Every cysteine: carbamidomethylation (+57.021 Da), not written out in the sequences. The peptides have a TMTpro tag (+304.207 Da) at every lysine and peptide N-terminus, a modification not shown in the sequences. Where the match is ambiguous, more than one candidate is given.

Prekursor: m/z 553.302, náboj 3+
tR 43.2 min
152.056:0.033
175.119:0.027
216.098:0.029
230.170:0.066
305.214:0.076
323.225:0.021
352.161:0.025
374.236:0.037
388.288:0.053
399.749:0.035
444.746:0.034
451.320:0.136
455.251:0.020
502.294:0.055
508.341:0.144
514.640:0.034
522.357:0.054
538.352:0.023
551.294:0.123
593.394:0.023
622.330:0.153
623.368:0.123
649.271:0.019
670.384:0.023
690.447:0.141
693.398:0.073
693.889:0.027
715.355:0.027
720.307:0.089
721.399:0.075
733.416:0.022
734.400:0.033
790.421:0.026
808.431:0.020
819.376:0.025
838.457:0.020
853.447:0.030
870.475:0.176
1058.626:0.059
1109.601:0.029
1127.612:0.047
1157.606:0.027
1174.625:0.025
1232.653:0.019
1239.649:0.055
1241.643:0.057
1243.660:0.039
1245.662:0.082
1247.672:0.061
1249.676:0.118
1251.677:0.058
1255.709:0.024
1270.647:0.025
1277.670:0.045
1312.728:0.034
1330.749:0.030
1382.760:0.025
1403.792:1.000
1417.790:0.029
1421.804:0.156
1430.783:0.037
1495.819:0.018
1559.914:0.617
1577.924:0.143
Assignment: S(ph)QPRDPAAK
Est. probability: 90%
Other possibilities: none in contention
Modified residues: phosphorylation on S1; Chemical formula: C56[13C]14H119N16[15N]4O23P; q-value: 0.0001; From protein: DNA (cytosine-5)-methyltransferase 1 (Dnmt1, P13864); Protein positions: 285-293; Taxon: Mus musculus; Precursor neutral mass: 1656.884 Da
Assigned peaks: 305.214 -> tag ion; 451.320 -> y1; 502.294 -> b2-H3PO4; 522.357 -> y2; 593.394 -> y3; 690.447 -> y4; 870.475 -> b5-H3PO4; 1058.626 -> y7; 1109.601 -> b8-H3PO4

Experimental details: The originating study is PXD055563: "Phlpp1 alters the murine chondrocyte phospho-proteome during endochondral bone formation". The sample was prepared from Mus musculus. Conditions of this sample: material: chondrocytes; extract: phosphopeptide enriched (Fe-NTA); fraction: 05. Peptides were generated by digestion with trypsin. These spectra were measured on Orbitrap Fusion Lumos.